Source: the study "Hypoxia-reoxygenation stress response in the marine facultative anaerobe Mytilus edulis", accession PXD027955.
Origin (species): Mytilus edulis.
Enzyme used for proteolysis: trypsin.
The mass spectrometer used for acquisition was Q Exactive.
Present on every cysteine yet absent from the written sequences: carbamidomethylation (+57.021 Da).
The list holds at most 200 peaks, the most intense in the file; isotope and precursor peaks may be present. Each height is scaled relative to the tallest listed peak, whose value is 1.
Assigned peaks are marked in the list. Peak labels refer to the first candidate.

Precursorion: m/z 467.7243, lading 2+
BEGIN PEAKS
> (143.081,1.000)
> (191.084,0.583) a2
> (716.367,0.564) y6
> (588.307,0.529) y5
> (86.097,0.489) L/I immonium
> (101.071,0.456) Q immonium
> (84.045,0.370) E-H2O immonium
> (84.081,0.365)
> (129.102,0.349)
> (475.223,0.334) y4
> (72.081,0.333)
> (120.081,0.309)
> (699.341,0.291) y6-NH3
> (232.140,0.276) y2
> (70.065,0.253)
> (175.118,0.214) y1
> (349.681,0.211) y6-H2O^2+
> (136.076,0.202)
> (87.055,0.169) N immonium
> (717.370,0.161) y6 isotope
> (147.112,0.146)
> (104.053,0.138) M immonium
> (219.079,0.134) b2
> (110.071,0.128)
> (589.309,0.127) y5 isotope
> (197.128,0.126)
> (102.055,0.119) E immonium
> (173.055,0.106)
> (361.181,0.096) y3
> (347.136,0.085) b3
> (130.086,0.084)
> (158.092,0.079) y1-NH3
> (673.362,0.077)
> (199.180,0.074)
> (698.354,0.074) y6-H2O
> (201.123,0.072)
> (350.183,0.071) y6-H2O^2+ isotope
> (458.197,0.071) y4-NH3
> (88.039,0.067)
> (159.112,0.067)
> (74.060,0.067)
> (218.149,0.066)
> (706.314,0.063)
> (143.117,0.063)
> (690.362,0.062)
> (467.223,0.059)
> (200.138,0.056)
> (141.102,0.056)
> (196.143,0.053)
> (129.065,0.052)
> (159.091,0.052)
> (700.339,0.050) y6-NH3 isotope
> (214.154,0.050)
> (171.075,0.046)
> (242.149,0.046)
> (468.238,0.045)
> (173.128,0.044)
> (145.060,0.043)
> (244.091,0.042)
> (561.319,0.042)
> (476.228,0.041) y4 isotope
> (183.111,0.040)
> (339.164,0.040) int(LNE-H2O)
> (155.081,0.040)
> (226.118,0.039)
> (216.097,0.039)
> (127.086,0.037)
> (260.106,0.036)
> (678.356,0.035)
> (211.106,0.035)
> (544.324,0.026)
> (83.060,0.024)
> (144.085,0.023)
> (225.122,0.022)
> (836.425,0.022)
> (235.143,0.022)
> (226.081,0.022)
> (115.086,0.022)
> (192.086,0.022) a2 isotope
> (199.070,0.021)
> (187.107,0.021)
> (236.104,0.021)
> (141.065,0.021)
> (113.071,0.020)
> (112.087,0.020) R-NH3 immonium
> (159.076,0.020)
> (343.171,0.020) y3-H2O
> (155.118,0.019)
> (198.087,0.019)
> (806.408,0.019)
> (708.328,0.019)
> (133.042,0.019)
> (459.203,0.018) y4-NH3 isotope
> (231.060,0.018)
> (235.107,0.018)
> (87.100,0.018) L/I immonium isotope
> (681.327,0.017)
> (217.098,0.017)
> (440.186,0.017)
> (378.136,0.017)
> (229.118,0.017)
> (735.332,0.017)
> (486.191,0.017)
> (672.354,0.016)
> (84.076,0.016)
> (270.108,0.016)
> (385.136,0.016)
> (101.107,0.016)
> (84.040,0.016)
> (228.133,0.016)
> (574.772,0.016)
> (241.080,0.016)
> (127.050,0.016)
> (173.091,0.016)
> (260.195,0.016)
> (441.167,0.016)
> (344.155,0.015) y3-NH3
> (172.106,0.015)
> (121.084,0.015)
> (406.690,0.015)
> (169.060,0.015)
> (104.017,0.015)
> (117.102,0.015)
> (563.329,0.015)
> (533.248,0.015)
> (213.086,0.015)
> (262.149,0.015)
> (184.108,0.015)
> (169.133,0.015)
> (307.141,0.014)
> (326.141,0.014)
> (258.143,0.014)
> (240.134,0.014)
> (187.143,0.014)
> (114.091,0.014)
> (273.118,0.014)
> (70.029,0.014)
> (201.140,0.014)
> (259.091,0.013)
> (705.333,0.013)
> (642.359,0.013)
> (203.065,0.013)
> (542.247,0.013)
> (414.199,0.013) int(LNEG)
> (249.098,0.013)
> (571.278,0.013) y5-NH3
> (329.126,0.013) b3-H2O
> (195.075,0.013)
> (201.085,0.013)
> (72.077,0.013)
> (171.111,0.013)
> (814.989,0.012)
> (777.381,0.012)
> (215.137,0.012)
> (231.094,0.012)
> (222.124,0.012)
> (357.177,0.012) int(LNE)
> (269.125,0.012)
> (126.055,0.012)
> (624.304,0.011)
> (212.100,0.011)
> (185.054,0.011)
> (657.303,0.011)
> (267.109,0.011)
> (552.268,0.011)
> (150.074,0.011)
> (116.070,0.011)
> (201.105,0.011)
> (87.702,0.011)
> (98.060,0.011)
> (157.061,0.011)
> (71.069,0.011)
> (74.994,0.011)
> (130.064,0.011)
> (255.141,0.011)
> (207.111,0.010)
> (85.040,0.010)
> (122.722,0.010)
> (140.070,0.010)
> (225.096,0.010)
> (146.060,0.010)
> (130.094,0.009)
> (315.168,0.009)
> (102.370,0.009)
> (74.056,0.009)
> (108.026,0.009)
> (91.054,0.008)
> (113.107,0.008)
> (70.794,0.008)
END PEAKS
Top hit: SMQLNEGR
How sure: high, 99%
PTMs: none; Theoretical neutral mass: 933.4338 Da; Error: +0.2 ppm; Share of listed intensity explained: 47%; Bond coverage: 6 of 7; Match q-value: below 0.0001; Precursor neutral mass: 933.434 Da; Order not shown by the fragments: S1-M2